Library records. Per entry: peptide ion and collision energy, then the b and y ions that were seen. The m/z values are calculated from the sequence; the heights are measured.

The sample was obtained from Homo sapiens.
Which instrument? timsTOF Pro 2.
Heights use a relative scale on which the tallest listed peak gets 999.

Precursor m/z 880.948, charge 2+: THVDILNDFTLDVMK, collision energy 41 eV
(239.114, 638) (b2); (278.153, 380) (y2); (338.182, 695) (b3)
(377.222, 742) (y3); (453.209, 942) (b4); (492.249, 323) (y4)
(566.293, 999) (b5); (605.333, 561) (y5); (679.377, 542) (b6)
(706.380, 542) (y6); (793.420, 495) (b7); (853.449, 219) (y7)
(908.447, 580) (b8); (968.476, 200) (y8); (1055.516, 95) (b9)
(1082.519, 447) (y9); (1156.563, 428) (b10); (1195.603, 619) (y10)
(1308.687, 361) (y11); (1384.674, 428) (b12); (1423.714, 190) (y12)
(1483.743, 476) (b13); (1522.782, 390) (y13)

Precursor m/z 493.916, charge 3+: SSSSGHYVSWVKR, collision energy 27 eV
(303.214, 255) (y2); (402.282, 530) (y3); (469.266, 402) (y7^2)
(537.796, 764) (y8^2); (543.216, 67) (b6); (566.307, 490) (y9^2)
(588.362, 483) (y4); (609.823, 396) (y10^2); (653.339, 610) (y11^2)
(675.394, 999) (y5); (696.855, 697) (y12^2); (706.279, 228) (b7)
(774.462, 329) (y6); (805.348, 228) (b8); (937.525, 362) (y7)
(1074.584, 148) (y8); (1131.606, 154) (y9); (1218.638, 154) (y10)

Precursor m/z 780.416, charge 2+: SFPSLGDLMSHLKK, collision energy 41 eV
(235.108, 576) (b2); (388.292, 945) (y3); (525.351, 119) (y4)
(532.277, 423) (b5); (612.383, 250) (y5); (743.423, 369) (y6)
(856.507, 749) (y7); (971.534, 239) (y8); (1028.556, 999) (y9)
(1141.640, 282) (y10); (1172.541, 565) (b11); (1228.672, 662) (y11)
(1285.625, 434) (b12); (1325.725, 434) (y12)

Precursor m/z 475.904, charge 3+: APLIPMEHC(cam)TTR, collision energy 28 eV
(282.181, 215) (b3); (337.656, 999) (y5^2); (377.214, 129) (y3)
(467.697, 337) (y7^2); (516.224, 509) (y8^2); (525.249, 319) (b9^2)
(537.245, 147) (y4); (572.766, 355) (y9^2); (674.304, 147) (y5)
(803.346, 306) (y6); (934.387, 239) (y7); (1031.440, 147) (y8)

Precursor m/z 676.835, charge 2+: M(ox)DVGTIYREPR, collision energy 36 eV
(263.070, 596) (b2); (272.172, 999) (y2); (362.138, 242) (b3)
(401.214, 242) (y3); (833.463, 454) (y6); (1081.498, 484) (b9)
(1090.600, 313) (y9); (1205.627, 252) (y10)

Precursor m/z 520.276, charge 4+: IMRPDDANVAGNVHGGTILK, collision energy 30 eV
(363.219, 920) (y7^2); (364.673, 999) (b6^2); (373.281, 109) (y3)
(401.233, 514) (b3); (469.775, 613) (y9^2); (498.285, 356) (y10^2)
(498.286, 445) (b4); (531.350, 228) (y5); (533.804, 643) (y11^2)
(583.338, 613) (y12^2); (588.372, 564) (y6); (613.313, 247) (b5)
(677.333, 109) (b13^2); (725.430, 445) (y7); (728.340, 959) (b6)
(799.377, 742) (b7); (913.420, 247) (b8); (995.563, 109) (y10)
(1066.600, 99) (y11)

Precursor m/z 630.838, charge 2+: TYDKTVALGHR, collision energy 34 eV
(312.178, 338) (y2); (369.199, 999) (y3); (380.145, 149) (b3)
(482.283, 513) (y4); (553.320, 783) (y5); (609.288, 175) (b5)
(652.389, 567) (y6); (753.437, 810) (y7); (881.532, 310) (y8)
(996.559, 661) (y9)

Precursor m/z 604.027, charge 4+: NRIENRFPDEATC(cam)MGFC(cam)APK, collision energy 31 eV
(244.166, 315) (y2); (315.203, 465) (y3); (465.749, 438) (b7^2)
(475.233, 404) (y4); (513.278, 171) (b4); (514.275, 287) (b8^2)
(571.789, 999) (b9^2); (622.302, 424) (y5); (627.321, 75) (b5)
(636.310, 780) (b10^2); (671.829, 746) (b11^2); (679.323, 547) (y6)
(722.352, 500) (b12^2); (802.368, 68) (b13^2); (810.364, 691) (y7)
(969.933, 335) (b16^2); (970.394, 185) (y8); (1027.543, 308) (b8)
(1071.442, 150) (y9)

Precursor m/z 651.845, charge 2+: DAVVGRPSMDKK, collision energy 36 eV
(275.208, 282) (y2); (286.140, 749) (b3); (390.235, 999) (y3)
(521.275, 130) (y4); (598.331, 326) (b6); (705.360, 803) (y6)
(861.461, 500) (y7); (913.456, 109) (b9); (918.483, 304) (y8)
(1017.551, 228) (y9); (1028.483, 901) (b10); (1116.619, 109) (y10)
(1156.578, 271) (b11)

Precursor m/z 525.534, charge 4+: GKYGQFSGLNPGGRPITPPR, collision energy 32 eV
(340.708, 510) (y6^2); (369.224, 39) (y3); (447.269, 293) (y8^2)
(470.272, 210) (y4); (475.780, 218) (y9^2); (524.307, 999) (y10^2)
(526.762, 210) (b10^2); (534.267, 46) (b5); (575.288, 78) (b11^2)
(581.328, 136) (y11^2); (583.356, 107) (y5); (666.381, 161) (y13^2)
(680.409, 549) (y6); (681.336, 225) (b6); (768.367, 93) (b7)
(825.389, 175) (b8); (893.532, 207) (y8)

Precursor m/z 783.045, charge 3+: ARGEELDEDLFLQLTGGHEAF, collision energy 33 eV
(508.220, 266) (b9^2); (536.775, 266) (y10^2); (543.252, 180) (b5)
(564.762, 345) (b10^2); (610.309, 158) (y11^2); (617.268, 101) (y6)
(638.296, 158) (b11^2); (656.336, 295) (b6); (694.838, 388) (b12^2)
(718.315, 999) (y7); (758.868, 668) (b13^2); (771.363, 72) (b7)
(831.400, 165) (y8); (959.458, 395) (y9); (1015.433, 359) (b9)
(1056.006, 410) (b19^2); (1072.542, 244) (y10); (1091.524, 316) (b20^2)
(1128.517, 230) (b10); (1219.611, 424) (y11); (1275.585, 72) (b11)
(1516.728, 72) (b13)

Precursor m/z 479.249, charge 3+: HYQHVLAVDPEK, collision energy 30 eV
(276.155, 287) (y2); (283.627, 999) (b4^2); (301.130, 200) (b2)
(373.208, 695) (y3); (389.703, 860) (b6^2); (425.222, 96) (b7^2)
(429.188, 313) (b3); (488.235, 504) (y4); (566.247, 478) (b4)
(665.315, 104) (b5); (778.399, 287) (b6)

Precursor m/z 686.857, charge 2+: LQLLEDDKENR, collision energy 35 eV
(242.150, 497) (b2); (355.234, 433) (b3); (418.204, 179) (y3)
(468.318, 58) (b4); (546.299, 999) (y4); (597.361, 248) (b5)
(661.326, 583) (y5); (776.353, 445) (y6); (827.415, 121) (b7)
(905.396, 745) (y7); (1018.480, 445) (y8); (1084.552, 127) (b9)
(1131.564, 399) (y9)